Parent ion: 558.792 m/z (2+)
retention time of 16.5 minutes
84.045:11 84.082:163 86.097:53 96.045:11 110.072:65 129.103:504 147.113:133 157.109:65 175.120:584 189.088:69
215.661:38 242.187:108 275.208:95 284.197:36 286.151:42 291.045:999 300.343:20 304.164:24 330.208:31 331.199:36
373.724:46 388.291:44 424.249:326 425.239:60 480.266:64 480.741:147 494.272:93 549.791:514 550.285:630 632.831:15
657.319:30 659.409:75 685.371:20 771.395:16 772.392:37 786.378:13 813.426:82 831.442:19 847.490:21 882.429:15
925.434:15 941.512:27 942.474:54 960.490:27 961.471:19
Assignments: 175.120: y1 | 304.164: y2 | 831.442: y6 | 494.272: y7²⁺ | 286.151: b2 | 813.426: b6 | 942.474: b7 | 157.109: y1-H2O | 685.371: y5-NH3 | 925.434: b7-NH3 | 549.791: parent-H2O²⁺ | 550.285: parent-NH3²⁺ | 84.045: E-H2O immonium | 86.097: L/I immonium
Interpretation: ERERELER (confidence 0.40) or RELEERER (confidence 0.10) or ERELERER (confidence 0.05)
Another sequence also explains some of the peaks.
Neutral mass: 1115.569 Da

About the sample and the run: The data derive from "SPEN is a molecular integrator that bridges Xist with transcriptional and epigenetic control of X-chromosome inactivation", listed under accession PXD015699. organism=Mus musculus. Sample conditions: material: nuclear extract; extract: GFP-trap immunoprecipitate. For digestion, trypsin was used. Peptides were fragmented with HCD and the spectra were recorded on Q Exactive HF-X.